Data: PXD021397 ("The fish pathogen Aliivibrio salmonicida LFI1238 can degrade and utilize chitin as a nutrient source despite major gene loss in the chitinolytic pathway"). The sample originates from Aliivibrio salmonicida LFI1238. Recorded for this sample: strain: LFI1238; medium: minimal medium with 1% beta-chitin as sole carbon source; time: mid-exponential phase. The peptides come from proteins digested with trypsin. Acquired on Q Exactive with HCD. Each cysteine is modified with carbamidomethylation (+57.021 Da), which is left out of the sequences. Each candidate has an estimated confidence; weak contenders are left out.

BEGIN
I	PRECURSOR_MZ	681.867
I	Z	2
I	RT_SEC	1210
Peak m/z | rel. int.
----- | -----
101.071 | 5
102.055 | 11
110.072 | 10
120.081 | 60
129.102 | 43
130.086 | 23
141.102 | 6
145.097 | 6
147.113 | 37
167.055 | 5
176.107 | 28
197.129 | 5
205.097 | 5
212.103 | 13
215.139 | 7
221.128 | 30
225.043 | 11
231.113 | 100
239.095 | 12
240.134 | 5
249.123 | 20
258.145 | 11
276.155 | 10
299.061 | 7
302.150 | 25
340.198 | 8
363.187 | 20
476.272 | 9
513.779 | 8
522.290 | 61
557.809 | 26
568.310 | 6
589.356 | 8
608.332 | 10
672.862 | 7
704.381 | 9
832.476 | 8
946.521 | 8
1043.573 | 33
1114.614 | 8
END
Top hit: FTAPNKDILSEK
Match confidence: secure
Elemental formula: C61H99N15O20
Calculated monoisotopic mass: 1361.7191 Da
Matched intensity: 84%
Bond coverage: 11 of 11
Protein match: S-ribosylhomocysteine lyase (luxS, B6EGB5)
Location: 40-51
Precursor neutral mass: 1361.719 Da
What each peak is: 102.055 imm E; 120.081 imm F; 129.102 y1-H2O+; 130.086 y1-NH3+; 147.113 y1+; 212.103 int PN; 221.128 a2+; 231.113 b2-H2O+; 249.123 b2+; 258.145 y2-H2O+; 276.155 y2+; 302.150 b3-H2O+; 340.198 int PNK; 363.187 y3+; 476.272 y4+; 513.779 y9-NH3++; 522.290 y9++; 557.809 y10++; 568.310 int PNKDI; 589.356 y5+; 608.332 y11++; 672.862 parent-H2O++; 704.381 y6+; 832.476 y7+; 946.521 y8+; 1043.573 y9+; 1114.614 y10+